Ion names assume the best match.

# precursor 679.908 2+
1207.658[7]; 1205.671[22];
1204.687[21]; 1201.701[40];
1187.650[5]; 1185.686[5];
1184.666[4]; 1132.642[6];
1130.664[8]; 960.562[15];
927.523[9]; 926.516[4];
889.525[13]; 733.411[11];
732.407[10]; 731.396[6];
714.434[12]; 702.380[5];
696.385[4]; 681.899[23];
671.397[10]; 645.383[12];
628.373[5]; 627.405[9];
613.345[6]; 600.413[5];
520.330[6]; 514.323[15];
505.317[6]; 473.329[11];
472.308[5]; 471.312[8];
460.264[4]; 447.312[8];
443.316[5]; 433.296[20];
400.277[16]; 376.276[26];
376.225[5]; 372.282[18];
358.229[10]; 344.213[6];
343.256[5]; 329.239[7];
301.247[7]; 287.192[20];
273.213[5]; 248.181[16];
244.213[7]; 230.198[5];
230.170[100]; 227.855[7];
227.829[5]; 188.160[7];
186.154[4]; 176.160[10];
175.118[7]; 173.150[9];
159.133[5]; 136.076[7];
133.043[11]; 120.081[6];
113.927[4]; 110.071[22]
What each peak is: y1 = 376.28, y2 = 433.30, y4 = 645.38, y5 = 732.41, b1 = 287.19, b2 = 400.28, b3 = 514.32, b4 = 627.41, b5 = 714.43, b7 = 926.52, a2 = 372.28, precursor-NH3++ = 671.40, tag ion = 230.17
Putative peptide: (tmt)-GINISPDGK(tmt) (99%)
Mods: a TMT 6/10/11-plex tag on the N-terminus and a TMT 6/10/11-plex tag on K9
Calculated monoisotopic mass: 1357.7971 Da
Explained intensity: 38%
Backbone bonds with an ion: 7 of 8
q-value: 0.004
Protein match: Serum paraoxonase/arylesterase 1 (PON1, P27169)
Protein's organism: Homo sapiens
Observed mass: 1357.801 Da
Termini: one end was not made by the enzyme

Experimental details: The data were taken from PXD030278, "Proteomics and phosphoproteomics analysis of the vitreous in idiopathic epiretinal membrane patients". The sample was obtained from Homo sapiens. Experimental condition: material: vitreous humor. Proteins were proteolysed with trypsin. Fragmentation by HCD; spectra measured on Orbitrap Exploris 480.